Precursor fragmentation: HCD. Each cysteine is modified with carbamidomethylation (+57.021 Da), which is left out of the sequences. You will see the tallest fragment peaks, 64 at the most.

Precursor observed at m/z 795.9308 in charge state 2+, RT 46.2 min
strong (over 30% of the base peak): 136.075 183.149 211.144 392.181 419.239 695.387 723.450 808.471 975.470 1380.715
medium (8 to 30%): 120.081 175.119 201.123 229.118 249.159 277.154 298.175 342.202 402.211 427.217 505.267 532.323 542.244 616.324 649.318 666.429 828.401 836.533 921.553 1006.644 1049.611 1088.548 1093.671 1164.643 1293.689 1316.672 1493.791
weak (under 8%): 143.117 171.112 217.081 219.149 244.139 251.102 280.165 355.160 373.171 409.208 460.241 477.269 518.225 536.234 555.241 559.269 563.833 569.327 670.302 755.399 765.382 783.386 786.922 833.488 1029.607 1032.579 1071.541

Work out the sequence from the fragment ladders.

Charge 2+ and m/z 795.9308 put the neutral mass of the precursor at 1589.847 Da.

y series, C-terminal residue first, counted from water plus a proton (19.018):
y1 175.119: +156.101 = R
y3 419.239: +244.120 = a gap that may be F + P, or L/I + M (this step gives no order)
y4 532.323: +113.084 = L/I
y5 695.387: +163.064 = Y
y6 808.471: +113.084 = L/I
y7 921.553: +113.082 = L/I
y8 1049.611: +128.058 = Q
y9 1164.643: +115.032 = D
y10 1293.689: +129.046 = E
y11 1380.715: +87.026 = S
y12 1493.791: +113.076 = L/I
Difference between MH+ and the last y ion: 97.06 = P

b ions, from the N-terminus, starting at a proton (1.007):
b2 211.144: +210.137 = a gap that may be L/I + P (this step gives no order)
b3 298.175: +87.031 = S
b4 427.217: +129.042 = E
b5 542.244: +115.027 = D
b6 670.302: +128.058 = Q
b7 783.386: +113.084 = L/I

The steps fix PLSEDQLLYL<gap 244.120>R, where a mass stands for residues that they leave open. Mass does not tell L from I, so L stands for either.

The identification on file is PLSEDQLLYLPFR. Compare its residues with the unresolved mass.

244.120 = PF (calculated 244.121)
Peptide mass: 1589.845 Da (calculated).

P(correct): 99%
Peak annotations: 120.08 imm F, 136.08 imm Y, 175.12 y1, 183.15 a2, 201.12 internal LS, 211.14 b2, 217.08 internal SE, 249.16 internal LY-28, 277.15 internal LY, 280.17 b3-18, 298.18 b3, 402.21 y3-17, 409.21 b4-18, 419.24 y3, 427.22 b4, 532.32 y4, 542.24 b5, 670.30 b6, 695.39 y5, 765.38 b7-18, 783.39 b7, 786.92 prec-18(2+), 808.47 y6, 921.55 y7, 1032.58 y8-17, 1049.61 y8, 1164.64 y9, 1293.69 y10, 1380.72 y11, 1493.79 y12